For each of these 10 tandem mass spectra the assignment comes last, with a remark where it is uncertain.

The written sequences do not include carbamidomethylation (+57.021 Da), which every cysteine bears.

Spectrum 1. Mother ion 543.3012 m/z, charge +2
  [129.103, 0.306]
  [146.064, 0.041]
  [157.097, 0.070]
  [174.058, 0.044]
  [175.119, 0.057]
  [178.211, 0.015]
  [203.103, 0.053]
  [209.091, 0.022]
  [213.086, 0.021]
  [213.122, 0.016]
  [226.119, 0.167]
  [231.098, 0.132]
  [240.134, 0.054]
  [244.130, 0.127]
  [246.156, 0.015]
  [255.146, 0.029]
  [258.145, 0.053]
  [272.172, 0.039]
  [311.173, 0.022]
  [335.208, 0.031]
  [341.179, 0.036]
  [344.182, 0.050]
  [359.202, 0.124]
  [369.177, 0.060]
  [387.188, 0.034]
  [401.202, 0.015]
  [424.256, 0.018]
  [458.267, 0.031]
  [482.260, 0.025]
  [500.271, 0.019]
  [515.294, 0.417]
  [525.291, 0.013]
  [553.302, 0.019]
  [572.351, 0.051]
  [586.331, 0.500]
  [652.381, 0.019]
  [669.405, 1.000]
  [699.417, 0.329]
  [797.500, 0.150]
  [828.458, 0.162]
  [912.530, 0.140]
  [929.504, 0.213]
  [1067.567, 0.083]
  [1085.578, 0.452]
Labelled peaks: 129.103 a2+ | 157.097 b2+ | 175.119 y1+ | 203.103 internal-TE-CO | 213.086 internal-TE-H2O | 226.119 internal-GVS-H2O | 231.098 internal-TE | 240.134 b3-H2O+ | 244.130 internal-GVS | 255.146 y2-NH3+ | 258.145 b3+ | 272.172 y2+ | 341.179 internal-GVSP | 344.182 internal-TEL | 359.202 y3+ | 369.177 b4-H2O+ | 387.188 b4+ | 458.267 y4+ | 482.260 b5-H2O+ | 500.271 b5+ | 515.294 y5+ | 553.302 b6-H2O+ | 586.331 y6+ | 699.417 y7+ | 828.458 y8+ | 929.504 y9+
First choice: GVTELAGVSPR (very high, 99%)
Modifications: none | Molecular formula: C46H80N14O16 | Theoretical neutral mass: 1084.5877 Da | Order not fixed by the main ion series: G1-V2

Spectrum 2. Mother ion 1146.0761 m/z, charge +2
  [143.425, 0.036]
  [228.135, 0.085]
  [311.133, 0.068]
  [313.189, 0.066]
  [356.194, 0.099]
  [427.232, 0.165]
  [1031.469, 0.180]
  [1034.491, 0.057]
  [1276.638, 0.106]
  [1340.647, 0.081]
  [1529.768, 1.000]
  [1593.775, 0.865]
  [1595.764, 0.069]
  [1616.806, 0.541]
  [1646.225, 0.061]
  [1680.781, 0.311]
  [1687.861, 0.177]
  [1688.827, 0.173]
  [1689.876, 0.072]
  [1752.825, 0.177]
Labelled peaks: 228.135 b2+ | 313.189 internal-QAL | 356.194 b3+ | 427.232 b4+ | 1276.638 y13-CH4SO+ | 1529.768 y16-CH4SO+ | 1593.775 y16+ | 1616.806 y17-CH4SO+
First choice: VQQALASPGVLEQFM[Oxidation]GGGAATSR (high, 90%)
Modifications: oxidation on M15 | Molecular formula: C97H159N29O33S | Theoretical neutral mass: 2290.1376 Da | Order not fixed by the main ion series: V1-Q2, L5-S7, P8-R23

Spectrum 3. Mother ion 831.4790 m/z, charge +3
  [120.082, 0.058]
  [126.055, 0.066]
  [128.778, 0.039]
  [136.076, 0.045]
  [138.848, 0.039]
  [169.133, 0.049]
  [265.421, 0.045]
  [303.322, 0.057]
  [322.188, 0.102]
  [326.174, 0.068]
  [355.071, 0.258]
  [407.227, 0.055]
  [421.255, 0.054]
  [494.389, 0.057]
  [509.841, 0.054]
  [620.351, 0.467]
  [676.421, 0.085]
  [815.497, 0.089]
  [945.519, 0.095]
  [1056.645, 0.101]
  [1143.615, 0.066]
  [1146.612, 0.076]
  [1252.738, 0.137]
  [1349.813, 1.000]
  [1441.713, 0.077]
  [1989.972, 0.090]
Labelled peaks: 322.188 b3+ | 421.255 b4+ | 620.351 b6+ | 815.497 y8+ | 945.519 b9+ | 1056.645 y11+ | 1143.615 b11+ | 1349.813 y14+
First choice: ALHVAQPEVPTPPVGALSLAQIGVK (high, 90%)
Modifications: none | Molecular formula: C114H190N30O32 | Theoretical neutral mass: 2491.4162 Da | Order not fixed by the main ion series: A1-H3, A5-Q6, P7-V9, P10-T11, P12-V14, G15-L17, S18-K25

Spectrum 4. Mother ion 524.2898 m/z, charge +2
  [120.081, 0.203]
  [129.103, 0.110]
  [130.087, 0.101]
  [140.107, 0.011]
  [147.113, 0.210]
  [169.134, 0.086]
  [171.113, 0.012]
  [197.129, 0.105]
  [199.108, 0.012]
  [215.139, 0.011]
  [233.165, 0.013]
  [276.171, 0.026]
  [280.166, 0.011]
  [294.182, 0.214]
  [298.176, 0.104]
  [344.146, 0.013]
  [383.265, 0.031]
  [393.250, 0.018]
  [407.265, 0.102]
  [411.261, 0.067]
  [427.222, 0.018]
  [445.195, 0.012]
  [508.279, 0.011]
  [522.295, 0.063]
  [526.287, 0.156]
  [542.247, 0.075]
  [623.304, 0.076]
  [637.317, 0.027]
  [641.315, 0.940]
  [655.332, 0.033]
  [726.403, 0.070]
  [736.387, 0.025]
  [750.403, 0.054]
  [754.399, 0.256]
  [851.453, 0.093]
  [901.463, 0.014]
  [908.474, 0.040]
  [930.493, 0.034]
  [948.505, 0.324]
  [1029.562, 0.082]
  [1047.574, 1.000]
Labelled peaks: 120.081 immonium F | 129.103 y1-H2O+ | 130.087 y1-NH3+ | 147.113 y1+ | 169.134 internal-PV-CO | 197.129 internal-PV | 276.171 y2-H2O+ | 280.166 b3-H2O+ | 294.182 y2+ | 298.176 b3+ | 344.146 internal-VED | 407.265 y3+ | 508.279 b5-H2O+ | 522.295 y4+ | 526.287 b5+ | 623.304 b6-H2O+ | 641.315 b6+ | 726.403 a7+ | 736.387 b7-H2O+ | 750.403 y6+ | 754.399 b7+ | 901.463 b8+ | 1047.574 p+
First choice: SIPVEDLFK (very high, 99%)
Modifications: none | Molecular formula: C49H78N10O15 | Theoretical neutral mass: 1046.5648 Da | Order not fixed by the main ion series: S1-P3, V4-E5

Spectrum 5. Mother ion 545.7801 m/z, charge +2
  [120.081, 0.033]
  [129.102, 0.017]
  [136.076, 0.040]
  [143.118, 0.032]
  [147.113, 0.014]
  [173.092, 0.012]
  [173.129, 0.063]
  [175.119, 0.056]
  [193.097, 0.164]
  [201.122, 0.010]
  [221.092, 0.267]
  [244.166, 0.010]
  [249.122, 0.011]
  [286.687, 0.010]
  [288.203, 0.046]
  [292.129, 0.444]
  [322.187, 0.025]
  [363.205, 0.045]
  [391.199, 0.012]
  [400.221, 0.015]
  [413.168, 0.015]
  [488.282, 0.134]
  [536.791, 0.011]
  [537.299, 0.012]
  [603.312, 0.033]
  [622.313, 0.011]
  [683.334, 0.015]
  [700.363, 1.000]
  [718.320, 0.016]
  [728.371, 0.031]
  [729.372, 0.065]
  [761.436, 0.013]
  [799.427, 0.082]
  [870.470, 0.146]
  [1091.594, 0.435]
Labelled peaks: 136.076 immonium Y | 175.119 y1+ | 193.097 a2+ | 221.092 b2+ | 288.203 y2+ | 292.129 b3+ | 363.205 a4+ | 391.199 b4+ | 400.221 y7++ | 413.168 internal-PDAE | 488.282 y4+ | 603.312 y5+ | 683.334 y6-NH3+ | 700.363 y6+ | 799.427 y7+ | 870.470 y8+
First choice: GYAVPDAELR (very high, 99%)
Modifications: none | Molecular formula: C48H75N13O16 | Theoretical neutral mass: 1089.5455 Da | Order not fixed by the main ion series: G1-Y2, A7-E8

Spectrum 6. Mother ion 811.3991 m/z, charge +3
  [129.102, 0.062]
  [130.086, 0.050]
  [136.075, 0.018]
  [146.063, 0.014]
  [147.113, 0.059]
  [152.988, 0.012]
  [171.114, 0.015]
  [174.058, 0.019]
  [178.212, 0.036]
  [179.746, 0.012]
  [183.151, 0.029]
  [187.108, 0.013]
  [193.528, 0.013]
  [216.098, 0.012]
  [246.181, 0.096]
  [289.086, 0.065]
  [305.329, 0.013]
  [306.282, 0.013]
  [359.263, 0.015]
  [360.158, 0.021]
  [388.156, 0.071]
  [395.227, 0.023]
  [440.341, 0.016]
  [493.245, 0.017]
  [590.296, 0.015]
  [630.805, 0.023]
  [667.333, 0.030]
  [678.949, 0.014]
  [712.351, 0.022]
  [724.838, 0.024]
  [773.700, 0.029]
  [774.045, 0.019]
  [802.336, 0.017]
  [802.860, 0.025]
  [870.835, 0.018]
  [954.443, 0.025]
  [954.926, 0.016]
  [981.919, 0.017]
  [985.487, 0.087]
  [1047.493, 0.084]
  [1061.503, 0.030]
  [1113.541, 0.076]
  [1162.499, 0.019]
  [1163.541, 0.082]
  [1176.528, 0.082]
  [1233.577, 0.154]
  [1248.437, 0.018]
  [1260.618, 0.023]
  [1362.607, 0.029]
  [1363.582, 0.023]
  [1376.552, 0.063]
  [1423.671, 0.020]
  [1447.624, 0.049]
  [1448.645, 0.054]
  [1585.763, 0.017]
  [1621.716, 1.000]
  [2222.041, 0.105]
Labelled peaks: 129.102 y1-H2O+ | 130.086 y1-NH3+ | 147.113 y1+ | 183.151 a2+ | 246.181 y2+ | 359.263 y3+ | 395.227 b4-H2O+ | 773.700 y20+++ | 1047.493 y9+ | 1176.528 y10+ | 1362.607 y11+ | 2222.041 y19+
First choice: LPTTLTNSNKWEGEDEEEIVK (high, 90%)
Modifications: none | Molecular formula: C105H166N26O40 | Theoretical neutral mass: 2431.1755 Da | Order not fixed by the main ion series: T3-K10, G13-E18

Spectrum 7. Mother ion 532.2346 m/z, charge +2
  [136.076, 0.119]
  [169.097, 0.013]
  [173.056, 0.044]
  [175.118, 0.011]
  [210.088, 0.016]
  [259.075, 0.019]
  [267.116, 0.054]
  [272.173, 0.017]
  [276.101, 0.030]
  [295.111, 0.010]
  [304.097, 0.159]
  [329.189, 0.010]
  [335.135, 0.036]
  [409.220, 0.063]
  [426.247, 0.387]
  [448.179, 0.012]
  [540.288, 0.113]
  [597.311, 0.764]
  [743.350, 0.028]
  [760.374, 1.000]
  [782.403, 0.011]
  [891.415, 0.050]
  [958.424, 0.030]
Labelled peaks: 136.076 immonium Y | 173.056 b2+ | 175.118 y1+ | 267.116 internal-MY-CO | 272.173 y2+ | 276.101 a3+ | 295.111 internal-MY | 304.097 b3+ | 329.189 y3+ | 335.135 internal-YGN | 409.220 y4-NH3+ | 426.247 y4+ | 540.288 y5+ | 597.311 y6+ | 743.350 y7-NH3+ | 760.374 y7+ | 891.415 y8+
First choice: DGMYGNPGPR (very high, 99%)
Modifications: none | Molecular formula: C44H66N14O15S | Theoretical neutral mass: 1062.4553 Da | Order not fixed by the main ion series: D1-G2

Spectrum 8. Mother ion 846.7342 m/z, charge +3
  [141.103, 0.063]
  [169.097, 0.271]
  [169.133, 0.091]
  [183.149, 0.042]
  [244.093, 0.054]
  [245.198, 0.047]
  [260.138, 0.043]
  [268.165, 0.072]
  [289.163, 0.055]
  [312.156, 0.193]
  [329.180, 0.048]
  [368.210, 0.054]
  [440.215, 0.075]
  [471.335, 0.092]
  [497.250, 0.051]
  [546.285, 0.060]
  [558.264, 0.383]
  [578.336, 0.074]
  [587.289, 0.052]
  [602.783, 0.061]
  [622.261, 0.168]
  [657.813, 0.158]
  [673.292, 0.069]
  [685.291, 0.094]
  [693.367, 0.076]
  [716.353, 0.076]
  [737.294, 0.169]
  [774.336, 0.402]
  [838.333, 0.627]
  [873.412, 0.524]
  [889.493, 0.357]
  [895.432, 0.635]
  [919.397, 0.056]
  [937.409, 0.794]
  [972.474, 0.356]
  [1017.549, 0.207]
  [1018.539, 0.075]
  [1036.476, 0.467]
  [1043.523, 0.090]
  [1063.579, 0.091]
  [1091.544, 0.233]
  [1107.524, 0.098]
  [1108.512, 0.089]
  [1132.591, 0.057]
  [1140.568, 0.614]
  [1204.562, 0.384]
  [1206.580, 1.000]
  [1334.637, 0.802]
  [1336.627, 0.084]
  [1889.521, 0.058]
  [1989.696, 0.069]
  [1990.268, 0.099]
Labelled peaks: 141.103 internal-PA-CO | 169.097 internal-PA | 244.093 internal-DQ | 268.165 internal-PAV | 289.163 y2+ | 312.156 internal-PVD | 440.215 internal-PVDQ | 546.285 b10++ | 558.264 y5-CH4SO+ | 602.783 y11++ | 622.261 y5+ | 657.813 y12-H2O++ | 673.292 y6-CH4SO+ | 685.291 b6+ | 716.353 b13++ | 737.294 y6+ | 774.336 y7-CH4SO+ | 838.333 y7+ | 873.412 y8-CH4SO+ | 895.432 b8+ | 919.397 y8-H2O+ | 937.409 y8+ | 972.474 y9-CH4SO+ | 1036.476 y9+ | 1091.544 b10+ | 1107.524 y10+ | 1140.568 y11-CH4SO+ | 1204.562 y11+ | 1206.580 b11+ | 1334.637 b12+
First choice: SDDPNRPLPVDQPAVVTDGM[Oxidation]ENR (very high, 99%)
Modifications: oxidation on M20 | Molecular formula: C104H168N32O40S | Theoretical neutral mass: 2537.1816 Da | Order not fixed by the main ion series: S1-R6, P7-L8, P9-V10, G19-E21, N22-R23

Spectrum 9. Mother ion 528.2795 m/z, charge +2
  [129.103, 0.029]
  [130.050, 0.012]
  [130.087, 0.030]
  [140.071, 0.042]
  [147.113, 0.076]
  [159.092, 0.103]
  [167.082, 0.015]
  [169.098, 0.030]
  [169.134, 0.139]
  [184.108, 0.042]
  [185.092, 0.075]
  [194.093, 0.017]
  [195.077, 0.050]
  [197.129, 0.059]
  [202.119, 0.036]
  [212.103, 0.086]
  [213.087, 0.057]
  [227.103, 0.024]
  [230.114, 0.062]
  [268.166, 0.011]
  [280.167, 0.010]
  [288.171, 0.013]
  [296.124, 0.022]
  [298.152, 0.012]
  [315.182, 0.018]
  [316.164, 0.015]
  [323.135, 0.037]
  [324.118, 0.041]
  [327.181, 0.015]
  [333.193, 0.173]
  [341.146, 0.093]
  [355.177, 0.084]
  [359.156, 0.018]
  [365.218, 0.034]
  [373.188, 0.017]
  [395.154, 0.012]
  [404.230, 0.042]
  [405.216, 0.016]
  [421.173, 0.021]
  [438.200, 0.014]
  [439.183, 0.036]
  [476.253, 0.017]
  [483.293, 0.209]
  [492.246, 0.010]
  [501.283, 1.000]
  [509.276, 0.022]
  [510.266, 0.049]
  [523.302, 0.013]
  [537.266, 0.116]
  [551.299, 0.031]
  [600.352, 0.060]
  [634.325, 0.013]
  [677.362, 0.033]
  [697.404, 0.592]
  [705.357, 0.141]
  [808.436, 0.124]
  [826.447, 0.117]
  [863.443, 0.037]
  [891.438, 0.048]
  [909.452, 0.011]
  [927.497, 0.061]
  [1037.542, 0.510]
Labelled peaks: 129.103 y1-H2O+ | 130.087 y1-NH3+ | 147.113 y1+ | 159.092 immonium W | 169.098 internal-PA | 169.134 internal-PV-CO | 197.129 internal-PV | 202.119 a2+ | 212.103 b2-H2O+ | 213.087 b2-NH3+ | 227.103 internal-EP | 230.114 b2+ | 268.166 internal-VPA | 315.182 y2-H2O+ | 316.164 y2-NH3+ | 333.193 y2+ | 341.146 b3-H2O+ | 355.177 internal-PAW | 359.156 b3+ | 365.218 internal-PVPA | 404.230 y3+ | 405.216 y7-NH3++ | 438.200 b4-H2O+ | 439.183 b4-NH3+ | 501.283 y4+ | 537.266 b5-H2O+ | 551.299 internal-PVPAW | 600.352 y5+ | 634.325 b6-H2O+ | 697.404 y6+ | 705.357 b7-H2O+ | 808.436 y7-H2O+ | 826.447 y7+ | 891.438 b8-H2O+ | 909.452 b8+ | 927.497 y8+
First choice: QTEPVPAWK (very high, 99%)
Modifications: none | Molecular formula: C49H74N12O14 | Theoretical neutral mass: 1054.5447 Da | Order not fixed by the main ion series: none

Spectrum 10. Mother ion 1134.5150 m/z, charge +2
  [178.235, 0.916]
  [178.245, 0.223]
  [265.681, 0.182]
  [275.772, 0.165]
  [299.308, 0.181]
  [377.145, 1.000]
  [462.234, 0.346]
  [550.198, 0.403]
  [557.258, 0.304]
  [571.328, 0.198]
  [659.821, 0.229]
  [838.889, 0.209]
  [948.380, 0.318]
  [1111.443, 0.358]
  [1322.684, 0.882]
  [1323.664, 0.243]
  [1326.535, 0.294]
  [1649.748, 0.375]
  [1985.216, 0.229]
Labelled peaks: 377.145 b4+ | 1649.748 y14+
First choice: DGGFLEEDEGRLIM[Oxidation]WGNADK (low, 60%) / none of these (low, 40%)

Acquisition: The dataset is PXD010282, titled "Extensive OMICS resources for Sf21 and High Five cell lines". Species listed for the study: Spodoptera frugiperda and Trichoplusia ni. Proteolysis: trypsin. The software merged each recognised isotope cluster into one peak at charge 1.